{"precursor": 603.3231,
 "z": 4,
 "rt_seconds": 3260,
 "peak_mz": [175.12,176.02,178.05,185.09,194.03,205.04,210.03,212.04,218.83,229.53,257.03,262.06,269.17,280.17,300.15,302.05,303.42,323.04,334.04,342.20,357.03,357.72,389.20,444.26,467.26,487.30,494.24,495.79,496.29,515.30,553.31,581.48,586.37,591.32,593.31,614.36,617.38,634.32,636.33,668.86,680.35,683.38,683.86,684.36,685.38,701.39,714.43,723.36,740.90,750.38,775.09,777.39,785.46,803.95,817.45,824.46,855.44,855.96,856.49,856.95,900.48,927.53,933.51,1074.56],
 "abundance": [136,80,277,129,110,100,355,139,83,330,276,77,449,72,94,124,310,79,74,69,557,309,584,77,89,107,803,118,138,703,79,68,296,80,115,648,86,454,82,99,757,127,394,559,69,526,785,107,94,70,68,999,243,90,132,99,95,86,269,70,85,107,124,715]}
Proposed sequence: RSSIAVSPLC(cam)HKPSLPSVSMTR (99%)
Mods: carbamidomethylation on C10 | Chemical formula: C102H176N32O31S2 | Theoretical neutral mass: 2409.2621 Da | Bonds covered: 11 of 21 | Organism: Drosophila virilis
Peak identities:
175.12  y1 +R
494.24  y4 +SMT
593.31  y5 +V
680.35  y6 +S
777.39  y7 +P
389.20  y7++
1074.56  y10 +PSL
750.38  y13++ +C(cam)HK
855.44  y15++ +PL
444.26  b4
515.30  b5 +A
614.36  b6 +V
701.39  b7 +S
668.86  b12++
817.45  b15++ +PSL
683.38  b7-H2O
684.36  b7-NH3
342.20  b7-H2O++
856.95  b16-H2O++
900.48  b17-H2O++
487.30  a5
586.37  a6
185.09  int. SP
636.33  int. PLC(cam)HK

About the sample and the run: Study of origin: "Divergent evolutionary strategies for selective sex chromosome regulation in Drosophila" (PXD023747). This sample is of Drosophila virilis origin. Experimental condition: treatment: FLAG pull-down of MSL2vir-FLAG; extract: anti-FLAG affinity purification, on-bead tryptic digest. The sample was digested using trypsin. Instrument: Q Exactive HF, HCD.